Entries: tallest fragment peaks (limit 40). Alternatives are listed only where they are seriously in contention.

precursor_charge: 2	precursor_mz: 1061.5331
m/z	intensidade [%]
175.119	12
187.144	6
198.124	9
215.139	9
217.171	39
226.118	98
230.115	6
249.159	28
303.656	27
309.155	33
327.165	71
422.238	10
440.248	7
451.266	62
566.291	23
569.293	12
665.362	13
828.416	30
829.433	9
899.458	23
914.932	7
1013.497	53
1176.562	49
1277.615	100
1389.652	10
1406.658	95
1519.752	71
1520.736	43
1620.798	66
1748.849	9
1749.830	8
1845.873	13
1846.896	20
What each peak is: 175.119 is y(1) | 187.144 is int(TL-CO) | 198.124 is int(PQ-CO) | 215.139 is int(TL) | 226.118 is int(PQ) | 230.115 is int(QT) | 249.159 is a(2) | 309.155 is int(PQT-H2O) | 327.165 is int(PQT) | 440.248 is int(PQTL) | 451.266 is y(3) | 566.291 is y(4) | 569.293 is int(PQTLE) | 665.362 is y(5) | 828.416 is y(6) | 899.458 is y(7) | 914.932 is y(15)-NH3 2+ | 1013.497 is y(8) | 1176.562 is y(9) | 1277.615 is y(10) | 1389.652 is y(11)-NH3 | 1406.658 is y(11) | 1519.752 is y(12) | 1620.798 is y(13) | 1748.849 is y(14) | 1845.873 is y(15)
Best hit: IYPQTLETYNAYVDYLR (firm)
Modifications: none; Molecular formula: C99H144N22O30; Calculated monoisotopic mass: 2121.0419 Da; Intensity explained: 85%; Source protein: bis(5'-nucleosyl)-tetraphosphatase (symmetrical) (yqeK, A0AAX1K272); Organism: Streptococcus mutans

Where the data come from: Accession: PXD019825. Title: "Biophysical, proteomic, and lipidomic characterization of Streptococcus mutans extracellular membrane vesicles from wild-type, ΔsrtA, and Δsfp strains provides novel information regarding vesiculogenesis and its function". The sample under study is from Streptococcus mutans serotype C. Sample details: material: cytoplasmic membrane; medium: Terleckyj defined medium; genotype: wild type. Proteins were proteolysed with trypsin. The mass spectrometer was Q Exactive HF.